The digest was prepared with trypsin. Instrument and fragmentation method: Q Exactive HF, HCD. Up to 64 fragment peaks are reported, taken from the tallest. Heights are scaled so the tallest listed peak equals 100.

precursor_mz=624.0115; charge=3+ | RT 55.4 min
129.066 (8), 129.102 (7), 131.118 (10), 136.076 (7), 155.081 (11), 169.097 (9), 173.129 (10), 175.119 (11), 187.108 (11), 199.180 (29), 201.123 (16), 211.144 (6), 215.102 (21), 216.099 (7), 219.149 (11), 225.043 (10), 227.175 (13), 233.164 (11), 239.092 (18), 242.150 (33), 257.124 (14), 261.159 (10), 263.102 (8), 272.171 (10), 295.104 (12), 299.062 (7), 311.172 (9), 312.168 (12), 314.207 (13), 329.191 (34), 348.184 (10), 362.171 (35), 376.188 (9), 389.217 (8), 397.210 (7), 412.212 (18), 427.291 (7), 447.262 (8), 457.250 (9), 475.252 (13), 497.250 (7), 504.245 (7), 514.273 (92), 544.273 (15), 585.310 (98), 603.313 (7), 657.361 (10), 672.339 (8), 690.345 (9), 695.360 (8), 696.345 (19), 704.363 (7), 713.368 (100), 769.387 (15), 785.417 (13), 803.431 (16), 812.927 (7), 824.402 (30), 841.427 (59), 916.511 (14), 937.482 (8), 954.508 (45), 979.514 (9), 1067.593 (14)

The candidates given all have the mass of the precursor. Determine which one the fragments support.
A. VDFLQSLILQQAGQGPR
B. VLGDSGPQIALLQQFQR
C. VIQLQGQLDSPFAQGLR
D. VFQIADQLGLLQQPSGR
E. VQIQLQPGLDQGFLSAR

Final answer: A, VDFLQSLILQQAGQGPR. Count the b and y ions that match: 17 for A, 1 for B, 1 for C, 3 for D and 1 for E.

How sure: confident, 99%
Annotation:
  713.368 y7
  585.310 y6
  514.273 y5
  841.427 y8
  954.508 y9
  362.171 b3
  329.191 y3
  242.150 int. LQ
  824.402 y8-17
  199.180 int. LI-28
  215.102 b2
  696.345 y7-17
  803.431 b7
  201.123 int. SL
  916.511 b8
  257.124 int. QQ
  1067.593 y10
  227.175 int. LI
  785.417 b7-18
  314.207 int. SLI
  475.252 b4
  312.168 y3-17
  187.108 a2
  155.081 int. GP
  233.164 int. FL-28
  175.119 y1
  173.129 int. SL-28
  261.159 int. FL
  272.171 y2
  376.188 int. DFL
  690.345 b6
  457.250 y4
  447.262 a4
  672.339 b6-18
  389.217 int. FLQ
  263.102 int. DF
  937.482 y9-17
  129.066 int. AG
  603.313 b5
  497.250 y5-17
  216.099 int. QS
  504.245 int. DFLQ
  427.291 int. SLIL